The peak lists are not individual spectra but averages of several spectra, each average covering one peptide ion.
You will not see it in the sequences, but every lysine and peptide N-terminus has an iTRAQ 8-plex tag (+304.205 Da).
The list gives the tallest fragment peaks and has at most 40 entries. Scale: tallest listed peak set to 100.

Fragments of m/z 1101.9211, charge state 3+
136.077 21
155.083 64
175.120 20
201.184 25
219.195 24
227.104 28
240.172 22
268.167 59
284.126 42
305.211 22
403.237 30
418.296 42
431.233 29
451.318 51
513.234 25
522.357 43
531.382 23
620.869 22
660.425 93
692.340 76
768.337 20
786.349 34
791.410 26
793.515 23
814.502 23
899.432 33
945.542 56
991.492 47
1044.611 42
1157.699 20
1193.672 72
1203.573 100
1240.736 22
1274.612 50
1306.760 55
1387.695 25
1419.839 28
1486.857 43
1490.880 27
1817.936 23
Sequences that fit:
  ILEPGMVLTVEPGLYIAPDAEVPEQYR	99%
Molecular formula: C144[13C]7H239N34[15N]O45S | Bond coverage: 15 of 26 | From protein: Xaa-Pro aminopeptidase (pepP, P15034) | Position in protein: 374-400 | Taxon: Escherichia coli | Stretches of unproven order: P4-G5, T9-E11, P12-Y15, P18-D19, A20-E21, P23-Y26
Assigned peaks:
136.077 21 imm. Y
155.083 64 internal PG
175.120 20 y1
201.184 25 unknown
219.195 24 unknown
227.104 28 internal EP
240.172 22 unknown
268.167 59 internal PGL
284.126 42 internal EPG
305.211 22 intact tag
403.237 30 unknown
418.296 42 b1
431.233 29 internal PGLY
451.318 51 unknown
513.234 25 unknown
522.357 43 unknown
531.382 23 b2
620.869 22 unknown
660.425 93 b3
692.340 76 y5
768.337 20 unknown
786.349 34 unknown
791.410 26 y6
793.515 23 unknown
814.502 23 b5
899.432 33 unknown
945.542 56 b6
991.492 47 y8
1044.611 42 b7
1157.699 20 b8
1193.672 72 unknown
1203.573 100 y10
1240.736 22 b9-H2O
1274.612 50 y11
1306.760 55 unknown
1387.695 25 y12
1419.839 28 unknown
1486.857 43 b11
1490.880 27 unknown
1817.936 23 unknown

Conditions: Taxonomy: Escherichia coli. Precursor fragmentation: HCD.